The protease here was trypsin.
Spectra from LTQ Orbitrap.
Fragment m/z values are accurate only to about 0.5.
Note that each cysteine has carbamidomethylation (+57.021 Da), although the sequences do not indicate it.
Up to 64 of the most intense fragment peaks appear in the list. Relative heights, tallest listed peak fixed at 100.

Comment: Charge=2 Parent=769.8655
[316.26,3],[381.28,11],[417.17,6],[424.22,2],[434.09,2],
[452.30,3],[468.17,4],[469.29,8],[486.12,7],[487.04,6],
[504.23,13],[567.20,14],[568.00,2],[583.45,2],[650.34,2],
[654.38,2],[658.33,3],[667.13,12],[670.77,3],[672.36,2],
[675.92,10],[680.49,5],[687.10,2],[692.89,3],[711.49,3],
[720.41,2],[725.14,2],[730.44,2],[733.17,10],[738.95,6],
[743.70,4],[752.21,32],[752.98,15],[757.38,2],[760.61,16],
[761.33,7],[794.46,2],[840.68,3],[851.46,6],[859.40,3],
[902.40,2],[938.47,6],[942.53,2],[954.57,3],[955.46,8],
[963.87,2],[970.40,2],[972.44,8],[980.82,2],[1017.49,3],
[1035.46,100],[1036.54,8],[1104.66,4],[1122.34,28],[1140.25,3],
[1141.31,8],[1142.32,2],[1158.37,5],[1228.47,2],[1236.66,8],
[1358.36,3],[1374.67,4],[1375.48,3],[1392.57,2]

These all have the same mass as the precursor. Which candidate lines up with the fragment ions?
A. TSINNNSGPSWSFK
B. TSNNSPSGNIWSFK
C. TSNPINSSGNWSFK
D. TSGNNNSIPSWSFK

B

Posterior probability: 0.99
Assignments:
* 381.28 = y3
* 567.20 = y4
* 680.49 = y5
* 794.46 = y6
* 851.46 = y7
* 938.47 = y8
* 1035.46 = y9
* 1122.34 = y10
* 1236.66 = y11
* 675.92 = y12^2
* 417.17 = b4
* 504.23 = b5
* 859.40 = b9
* 972.44 = b10
* 1158.37 = b11
* 1392.57 = b13
* 1017.49 = y9-H2O
* 1104.66 = y10-H2O
* 667.13 = y12-H2O^2
* 486.12 = b5-H2O
* 583.45 = b6-H2O
* 954.57 = b10-H2O
* 955.46 = b10-NH3
* 1228.47 = b12-NH3
* 1374.67 = b13-H2O
* 760.61 = parent-H2O^2
* 568.00 = y4+i
* 1036.54 = y9+i